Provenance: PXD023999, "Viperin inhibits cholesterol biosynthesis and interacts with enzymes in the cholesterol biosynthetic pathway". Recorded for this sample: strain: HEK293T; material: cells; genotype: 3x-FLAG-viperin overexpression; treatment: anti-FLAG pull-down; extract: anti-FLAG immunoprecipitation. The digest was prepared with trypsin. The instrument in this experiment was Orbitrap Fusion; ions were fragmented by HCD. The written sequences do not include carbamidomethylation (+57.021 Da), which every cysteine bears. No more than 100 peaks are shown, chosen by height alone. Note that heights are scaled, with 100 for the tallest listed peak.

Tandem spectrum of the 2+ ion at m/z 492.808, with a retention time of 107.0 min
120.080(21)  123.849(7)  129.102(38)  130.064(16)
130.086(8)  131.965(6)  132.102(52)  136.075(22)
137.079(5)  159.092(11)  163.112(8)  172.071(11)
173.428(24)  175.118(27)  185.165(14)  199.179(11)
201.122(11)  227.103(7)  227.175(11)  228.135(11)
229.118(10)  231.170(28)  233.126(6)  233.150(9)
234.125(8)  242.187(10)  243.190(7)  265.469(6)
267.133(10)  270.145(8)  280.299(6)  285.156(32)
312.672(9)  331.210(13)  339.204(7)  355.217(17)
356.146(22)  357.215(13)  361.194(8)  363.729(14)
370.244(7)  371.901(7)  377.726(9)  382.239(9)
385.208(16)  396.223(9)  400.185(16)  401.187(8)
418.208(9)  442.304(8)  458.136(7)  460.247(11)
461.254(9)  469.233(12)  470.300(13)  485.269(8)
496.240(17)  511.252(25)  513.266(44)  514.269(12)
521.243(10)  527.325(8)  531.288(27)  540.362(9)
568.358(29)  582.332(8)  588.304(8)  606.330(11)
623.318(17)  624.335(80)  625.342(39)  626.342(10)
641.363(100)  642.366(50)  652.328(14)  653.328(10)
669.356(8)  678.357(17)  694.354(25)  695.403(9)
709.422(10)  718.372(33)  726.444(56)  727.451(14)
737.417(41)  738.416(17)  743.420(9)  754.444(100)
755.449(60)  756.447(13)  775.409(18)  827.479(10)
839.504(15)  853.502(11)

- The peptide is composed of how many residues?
  Peptide length = 9 residues.

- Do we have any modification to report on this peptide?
  None.

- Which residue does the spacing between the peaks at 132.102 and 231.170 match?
  The step is 99.068; valine (V) has residue mass 99.068 and matches it.

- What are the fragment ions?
  132.102 y1 | 231.170 y2 | 743.420 y7 | 242.187 b2 | 357.215 b3 | 470.300 b4 | 527.325 b5 | 641.363 b6 | 754.444 b7 | 377.726 b7(2+) | 853.502 b8 | 339.204 b3-H2O | 624.335 b6-NH3 | 312.672 b6-NH3(2+) | 737.417 b7-NH3 | 442.304 a4 | 285.156 internal LGN | 400.185 internal DLGN | 401.187 internal DLGN iso1 | 625.342 b6-NH3 iso1 | 626.342 b6-NH3 iso2 | 642.366 b6 iso1 | 738.416 b7-NH3 iso1 | 755.449 b7 iso1 | 756.447 b7 iso2

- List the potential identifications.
  LKDLGNLVL
Estimated confidence: confident, 99%

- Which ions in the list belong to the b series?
  b2, b3, b4, b5, b6, b7 and b8.

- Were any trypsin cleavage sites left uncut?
  Yes, 1; the enzyme did not cut after K2.

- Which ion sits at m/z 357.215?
  For m/z 357.215, the assignment is b3: the first 3 residues (LKD), charge 1+.

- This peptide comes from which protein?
  Tetratricopeptide repeat protein 1 (TTC1, Q99614), residues 251 to 259.